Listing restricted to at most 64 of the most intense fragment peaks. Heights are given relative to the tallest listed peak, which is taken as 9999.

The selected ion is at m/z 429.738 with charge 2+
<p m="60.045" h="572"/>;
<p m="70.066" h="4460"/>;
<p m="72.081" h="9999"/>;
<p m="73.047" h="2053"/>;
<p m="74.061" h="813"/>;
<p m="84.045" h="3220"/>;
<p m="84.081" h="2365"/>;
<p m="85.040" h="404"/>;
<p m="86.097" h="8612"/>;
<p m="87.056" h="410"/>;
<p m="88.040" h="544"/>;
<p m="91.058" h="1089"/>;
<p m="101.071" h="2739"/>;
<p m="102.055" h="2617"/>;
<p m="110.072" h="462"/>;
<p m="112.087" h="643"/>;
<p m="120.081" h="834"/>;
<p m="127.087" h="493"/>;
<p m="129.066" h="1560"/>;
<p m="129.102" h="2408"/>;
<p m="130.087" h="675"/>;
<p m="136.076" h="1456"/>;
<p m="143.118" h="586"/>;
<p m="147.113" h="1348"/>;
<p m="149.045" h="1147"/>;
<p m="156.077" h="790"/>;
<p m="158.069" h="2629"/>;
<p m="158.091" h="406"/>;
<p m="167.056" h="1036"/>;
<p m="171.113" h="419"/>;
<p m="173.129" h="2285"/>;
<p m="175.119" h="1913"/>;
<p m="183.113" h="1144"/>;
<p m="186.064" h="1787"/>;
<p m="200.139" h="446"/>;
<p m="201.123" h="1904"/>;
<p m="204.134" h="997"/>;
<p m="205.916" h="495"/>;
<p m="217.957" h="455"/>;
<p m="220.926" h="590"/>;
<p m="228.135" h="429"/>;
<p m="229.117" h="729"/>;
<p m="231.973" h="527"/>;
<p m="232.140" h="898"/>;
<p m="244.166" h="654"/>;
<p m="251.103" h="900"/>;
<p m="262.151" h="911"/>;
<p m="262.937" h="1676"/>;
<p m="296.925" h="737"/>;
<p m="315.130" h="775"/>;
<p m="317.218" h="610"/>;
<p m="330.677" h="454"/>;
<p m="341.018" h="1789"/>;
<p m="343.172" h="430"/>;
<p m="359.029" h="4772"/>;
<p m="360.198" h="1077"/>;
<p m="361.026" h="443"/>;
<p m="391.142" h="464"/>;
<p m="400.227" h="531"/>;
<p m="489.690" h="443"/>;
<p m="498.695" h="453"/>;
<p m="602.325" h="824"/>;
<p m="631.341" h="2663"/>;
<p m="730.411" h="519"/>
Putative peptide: GAVGEQLGK
Probability: 99%
Mods: none
Calculated mass: 857.4607 Da
Explained intensity: 45%
Bonds covered: 5 of 8
Organism: Homo sapiens
Observed mass: 857.461 Da
Ion assignments:
72.081 imm V
86.097 imm L/I
84.045 imm E-H2O
101.071 a2
631.341 y6
102.055 imm E
129.102 y1-H2O
84.081 imm K-NH3
129.066 b2
147.113 y1
204.134 y2
315.130 internal-GEQ
130.087 y1-NH3
317.218 y3
730.411 y7
200.139 a3
228.135 b3

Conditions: Sample: Homo sapiens. The sample: treatment: bait: biotinylated LINC00955 RNA probe. The proteins had been digested by trypsin. Precursors were fragmented using HCD; instrument: Q Exactive HF.